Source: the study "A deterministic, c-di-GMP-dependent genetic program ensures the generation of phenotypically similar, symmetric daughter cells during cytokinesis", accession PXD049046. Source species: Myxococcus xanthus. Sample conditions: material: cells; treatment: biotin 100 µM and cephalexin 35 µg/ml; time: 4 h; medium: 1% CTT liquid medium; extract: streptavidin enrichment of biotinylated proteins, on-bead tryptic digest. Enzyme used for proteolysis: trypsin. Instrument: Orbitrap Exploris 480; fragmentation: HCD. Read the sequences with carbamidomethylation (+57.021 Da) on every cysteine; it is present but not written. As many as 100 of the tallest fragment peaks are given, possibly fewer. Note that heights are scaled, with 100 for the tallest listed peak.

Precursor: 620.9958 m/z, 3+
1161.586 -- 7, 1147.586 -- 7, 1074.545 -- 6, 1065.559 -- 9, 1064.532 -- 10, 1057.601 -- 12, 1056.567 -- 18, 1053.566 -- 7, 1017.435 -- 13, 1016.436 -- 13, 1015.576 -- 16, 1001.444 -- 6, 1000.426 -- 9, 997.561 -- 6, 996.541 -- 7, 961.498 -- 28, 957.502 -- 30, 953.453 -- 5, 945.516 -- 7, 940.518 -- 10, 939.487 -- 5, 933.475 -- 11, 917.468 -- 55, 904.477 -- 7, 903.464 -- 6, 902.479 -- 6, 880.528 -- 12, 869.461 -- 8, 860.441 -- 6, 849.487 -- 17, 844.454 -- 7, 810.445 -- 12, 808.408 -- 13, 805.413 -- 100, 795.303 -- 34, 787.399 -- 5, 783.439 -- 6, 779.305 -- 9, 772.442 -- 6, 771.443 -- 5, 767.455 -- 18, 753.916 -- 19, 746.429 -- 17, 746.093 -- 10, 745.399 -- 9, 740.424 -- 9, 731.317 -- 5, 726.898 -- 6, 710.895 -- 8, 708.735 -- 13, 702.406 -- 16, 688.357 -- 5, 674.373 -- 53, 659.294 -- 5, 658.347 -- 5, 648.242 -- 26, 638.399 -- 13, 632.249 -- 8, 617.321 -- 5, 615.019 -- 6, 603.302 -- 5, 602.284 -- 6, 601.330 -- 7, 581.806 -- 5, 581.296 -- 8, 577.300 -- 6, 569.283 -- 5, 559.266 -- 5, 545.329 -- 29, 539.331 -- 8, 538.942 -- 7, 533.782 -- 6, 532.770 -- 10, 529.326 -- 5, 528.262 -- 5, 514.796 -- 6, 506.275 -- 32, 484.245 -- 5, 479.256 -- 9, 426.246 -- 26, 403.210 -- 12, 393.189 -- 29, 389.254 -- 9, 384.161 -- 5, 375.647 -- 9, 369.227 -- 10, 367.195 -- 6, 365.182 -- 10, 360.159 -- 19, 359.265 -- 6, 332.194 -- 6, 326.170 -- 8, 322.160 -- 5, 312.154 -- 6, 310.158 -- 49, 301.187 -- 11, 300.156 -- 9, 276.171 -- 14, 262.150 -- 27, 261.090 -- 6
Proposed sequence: FKLPDLGEGVMEGELVK
Confidence: secure, 99%
Precursor error: -2.5 ppm | Backbone bonds with an ion: 11 of 16 | Order taken from the database: F1-K2, P4-D5, L6-G7, G13-E14, V16-K17
Assigned peaks:
mz,ion
276.171,b2
300.156,internal LGE
326.170,internal LPD
359.265,y3
360.159,internal VME
389.254,b3
403.210,y7 2+
479.256,b9 2+
545.329,y5
601.330,b5
674.373,y6
771.443,b7
787.399,y7-H2O
805.413,y7
808.408,b15 2+
904.477,y8
939.487,b9-H2O
957.502,b9
961.498,y9
1056.567,b10